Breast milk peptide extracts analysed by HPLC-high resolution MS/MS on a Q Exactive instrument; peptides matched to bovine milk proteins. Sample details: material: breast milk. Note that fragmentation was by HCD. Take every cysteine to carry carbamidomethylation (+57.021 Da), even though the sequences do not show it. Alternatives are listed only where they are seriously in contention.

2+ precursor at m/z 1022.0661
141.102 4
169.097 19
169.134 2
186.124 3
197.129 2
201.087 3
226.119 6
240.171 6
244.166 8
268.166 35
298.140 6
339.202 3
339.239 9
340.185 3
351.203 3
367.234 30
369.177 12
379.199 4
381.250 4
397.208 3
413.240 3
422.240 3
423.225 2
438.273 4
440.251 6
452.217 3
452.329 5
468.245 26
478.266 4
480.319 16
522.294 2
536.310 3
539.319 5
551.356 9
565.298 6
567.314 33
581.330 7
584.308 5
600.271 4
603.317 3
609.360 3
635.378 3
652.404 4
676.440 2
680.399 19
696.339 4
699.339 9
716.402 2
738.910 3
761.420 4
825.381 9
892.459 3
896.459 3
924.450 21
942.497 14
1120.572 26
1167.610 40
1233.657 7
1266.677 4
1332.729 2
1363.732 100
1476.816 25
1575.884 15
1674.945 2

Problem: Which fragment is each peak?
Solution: internal PA-CO = 141.102, internal PA = 169.097, internal PV-CO = 169.134, internal PV = 197.129, b2+ = 201.087, internal PQ = 226.119, y2+ = 244.166, internal PAV = 268.166, b3+ = 298.140, internal PEI = 340.185, internal PAVV = 367.234, b4+ = 369.177, internal Q[+0.9840]PAV = 397.208, internal PVPQ = 422.240, a5+ = 440.251, internal PQPE = 452.217, b5+ = 468.245, internal PAVVL = 480.319, a6+ = 539.319, internal PQPEI = 565.298, b6+ = 567.314, y10++ = 584.308, internal PEIME = 600.271, y5+ = 603.317, a7+ = 652.404, b7+ = 680.399, internal PQPEIM = 696.339, internal PEIMEV = 699.339, y6+ = 716.402, y13++ = 738.910, y8+ = 942.497, y10+ = 1167.610, y11+ = 1266.677, y12+ = 1363.732, y13+ = 1476.816, y14+ = 1575.884, y15+ = 1674.945

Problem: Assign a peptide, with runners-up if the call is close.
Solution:
1. AQ[+0.9840]PAVVLPVPQPEIMEVPK (0.99)

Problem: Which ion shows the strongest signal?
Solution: It is y12+ at m/z 1363.732: the last 12 residues (PVPQPEIMEVPK), charge 1+.

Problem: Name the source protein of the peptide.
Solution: Beta-casein (CSN2, P05814), residues 85 to 103.

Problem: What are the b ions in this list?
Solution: b2, b3, b4, b5, b6 and b7.